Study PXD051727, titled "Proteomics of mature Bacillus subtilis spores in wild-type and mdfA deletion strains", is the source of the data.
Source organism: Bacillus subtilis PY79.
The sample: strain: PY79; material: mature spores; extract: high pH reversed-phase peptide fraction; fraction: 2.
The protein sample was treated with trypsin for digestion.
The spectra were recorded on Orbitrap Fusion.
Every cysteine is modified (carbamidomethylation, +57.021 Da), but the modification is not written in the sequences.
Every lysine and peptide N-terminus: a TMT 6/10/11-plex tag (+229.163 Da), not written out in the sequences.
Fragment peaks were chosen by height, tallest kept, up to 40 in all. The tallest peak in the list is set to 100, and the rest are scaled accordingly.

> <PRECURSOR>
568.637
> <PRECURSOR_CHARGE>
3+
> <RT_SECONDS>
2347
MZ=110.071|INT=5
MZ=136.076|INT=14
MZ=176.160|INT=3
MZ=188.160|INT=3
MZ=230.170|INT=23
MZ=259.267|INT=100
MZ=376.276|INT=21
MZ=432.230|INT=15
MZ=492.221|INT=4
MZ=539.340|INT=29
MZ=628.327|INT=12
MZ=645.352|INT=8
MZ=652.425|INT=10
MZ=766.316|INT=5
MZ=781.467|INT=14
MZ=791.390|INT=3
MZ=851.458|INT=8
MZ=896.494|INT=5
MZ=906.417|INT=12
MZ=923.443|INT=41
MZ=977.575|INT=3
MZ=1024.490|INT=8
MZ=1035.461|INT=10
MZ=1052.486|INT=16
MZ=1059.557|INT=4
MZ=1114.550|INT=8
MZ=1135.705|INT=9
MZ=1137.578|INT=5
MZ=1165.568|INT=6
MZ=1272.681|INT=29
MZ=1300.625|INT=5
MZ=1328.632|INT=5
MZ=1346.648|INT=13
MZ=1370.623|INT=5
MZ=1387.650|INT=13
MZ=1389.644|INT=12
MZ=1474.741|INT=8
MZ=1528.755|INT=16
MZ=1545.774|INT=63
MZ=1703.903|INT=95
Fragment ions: 376.276: y1 +K, 539.340: y2 +Y, 652.425: y3 +I, 781.467: y4 +E, 896.494: y5 +D, 1059.557: y6 +Y, 1272.681: y8 +GR, 432.230: b2 +SD, 645.352: b4 +GR, 923.443: b6 +YD, 1052.486: b7 +E, 1165.568: b8 +I, 1328.632: b9 +Y, 628.327: b4-NH3, 791.390: b5-NH3, 906.417: b6-NH3, 1035.461: b7-NH3, 1024.490: a7, 1137.578: a8, 1703.903: p, 492.221: int DGRY, 136.076: imm Y, 230.170: whole tag
Putative peptide: SDGRYDEIYK
Match probability: 99%
Mods: only the fixed ones
Calculated monoisotopic mass: 1702.8932 Da
From protein: ABC transporter glutamine-binding protein GlnH (glnH, O34563)
Position in protein: 255-264
Species: Bacillus subtilis